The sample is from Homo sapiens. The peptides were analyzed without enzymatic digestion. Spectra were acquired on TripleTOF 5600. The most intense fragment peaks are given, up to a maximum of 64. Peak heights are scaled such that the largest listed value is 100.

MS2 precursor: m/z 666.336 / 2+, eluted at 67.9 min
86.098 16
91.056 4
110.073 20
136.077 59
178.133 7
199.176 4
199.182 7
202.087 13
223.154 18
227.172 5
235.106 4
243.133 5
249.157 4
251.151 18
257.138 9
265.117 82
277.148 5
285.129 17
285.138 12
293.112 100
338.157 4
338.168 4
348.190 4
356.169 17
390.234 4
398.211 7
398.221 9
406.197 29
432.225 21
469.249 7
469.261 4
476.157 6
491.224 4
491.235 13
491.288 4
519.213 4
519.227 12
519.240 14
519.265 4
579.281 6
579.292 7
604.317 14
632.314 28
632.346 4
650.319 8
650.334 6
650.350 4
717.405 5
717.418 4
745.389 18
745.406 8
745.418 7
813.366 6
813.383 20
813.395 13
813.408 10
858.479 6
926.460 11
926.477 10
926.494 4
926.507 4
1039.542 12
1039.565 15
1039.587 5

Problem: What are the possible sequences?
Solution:
- YELLYAFHIY (confidence 99%)

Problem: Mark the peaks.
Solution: 293.11 [b2], 265.12 [a2], 136.08 [immonium Y], 406.20 [b3], 432.23 [y3], 110.07 [immonium H], 223.15 [internal-HI-28], 251.15 [internal-HI], 86.10 [immonium L/I], 1039.57 [y8], 519.24 [internal-YAFH], 813.40 [y6], 926.48 [y7], 398.22 [internal-FHI], 579.29 [y4], 650.33 [y5], 243.13 [internal-EL], 348.19 [internal-LYA], 235.11 [internal-YA], 519.27 [b8^2]

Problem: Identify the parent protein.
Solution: Nuclear pore complex protein Nup160 (NUP160, Q12769), residues 1081 to 1090.

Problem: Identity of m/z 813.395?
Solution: The identity of the m/z 813.395 peak is y6: the last 6 residues (YAFHIY), charge 1+.